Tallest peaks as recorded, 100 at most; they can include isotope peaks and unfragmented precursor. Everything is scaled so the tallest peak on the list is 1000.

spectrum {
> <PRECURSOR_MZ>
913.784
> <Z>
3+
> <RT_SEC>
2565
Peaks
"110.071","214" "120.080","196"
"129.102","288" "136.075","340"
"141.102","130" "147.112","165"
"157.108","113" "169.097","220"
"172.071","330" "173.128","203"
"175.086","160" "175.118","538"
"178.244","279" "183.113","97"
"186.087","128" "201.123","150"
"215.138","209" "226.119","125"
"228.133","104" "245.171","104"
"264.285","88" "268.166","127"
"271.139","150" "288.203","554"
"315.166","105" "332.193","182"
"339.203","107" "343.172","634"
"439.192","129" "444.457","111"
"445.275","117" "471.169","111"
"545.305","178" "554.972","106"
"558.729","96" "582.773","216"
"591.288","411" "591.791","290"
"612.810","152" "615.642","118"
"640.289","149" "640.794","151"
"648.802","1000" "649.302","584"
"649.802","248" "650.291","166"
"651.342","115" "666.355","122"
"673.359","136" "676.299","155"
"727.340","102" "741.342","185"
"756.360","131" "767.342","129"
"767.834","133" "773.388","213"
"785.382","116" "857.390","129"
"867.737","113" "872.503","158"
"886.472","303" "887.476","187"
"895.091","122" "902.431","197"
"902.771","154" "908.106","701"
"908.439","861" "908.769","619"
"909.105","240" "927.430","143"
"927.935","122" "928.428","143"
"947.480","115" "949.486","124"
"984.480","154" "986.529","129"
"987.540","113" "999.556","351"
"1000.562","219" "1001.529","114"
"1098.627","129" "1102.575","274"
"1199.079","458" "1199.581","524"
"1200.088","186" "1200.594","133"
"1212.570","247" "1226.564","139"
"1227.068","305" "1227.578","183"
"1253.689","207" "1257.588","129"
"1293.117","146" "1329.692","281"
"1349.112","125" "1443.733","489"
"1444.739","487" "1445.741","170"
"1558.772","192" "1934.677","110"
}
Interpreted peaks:
175.118 → y1
288.203 → y2
545.305 → y5
773.388 → y7
886.472 → y8
999.556 → y9
1098.627 → y10
1329.692 → y12
1443.733 → y13
1558.772 → y14
1199.079 → y21++
343.172 → b3
650.291 → b6
591.288 → b10++
648.802 → b11++
741.342 → b13++
927.430 → b16++
1226.564 → b22++
157.108 → y1-H2O
756.360 → y7-NH3
582.773 → b10-NH3++
640.289 → b11-NH3++
908.106 → p-NH3+++
186.087 → internal-NA
228.133 → internal-LN
120.080 → imm. F
136.075 → imm. Y
591.791 → b10++ M+1
640.794 → b11-NH3++ M+1
649.302 → b11++ M+1
649.802 → b11++ M+2
887.476 → y8 M+1
908.439 → p-NH3+++ M+1
908.769 → p-NH3+++ M+2
909.105 → p-NH3+++ M+3
927.935 → b16++ M+1
1000.562 → y9 M+1
1199.581 → y21++ M+1
1200.088 → y21++ M+2
1200.594 → y21++ M+3
1227.068 → b22++ M+1
1227.578 → b22++ M+2
1444.739 → y13 M+1
1445.741 → y13 M+2
Rank 1: RADGSYIRFDDNAC[Carbamidomethyl]VLLNNAGELR 99%
Theoretical neutral mass: 2738.3195 Da
Intensity explained: 62%
Cleavages seen: 13 of 23
From protein: Large ribosomal subunit protein uL14 (rplN, A0A0H5B628)
Residues: 71-94
Precursor neutral mass: 2738.330 Da
Order taken from the database: R1-D3, G4-Y6, I7-D10, A20-E22

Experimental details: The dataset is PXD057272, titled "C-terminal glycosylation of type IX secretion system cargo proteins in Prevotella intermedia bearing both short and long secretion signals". Taxonomy: Prevotella intermedia ATCC 25611 = DSM 20706. Conditions of this sample: strain: ATCC 25611; medium: brain-heart infusion and tryptic soy broth with hemin, vitamin K and cysteine; time: 24 h growth. The proteins underwent trypsin digestion. Instrument | Orbitrap Fusion Lumos.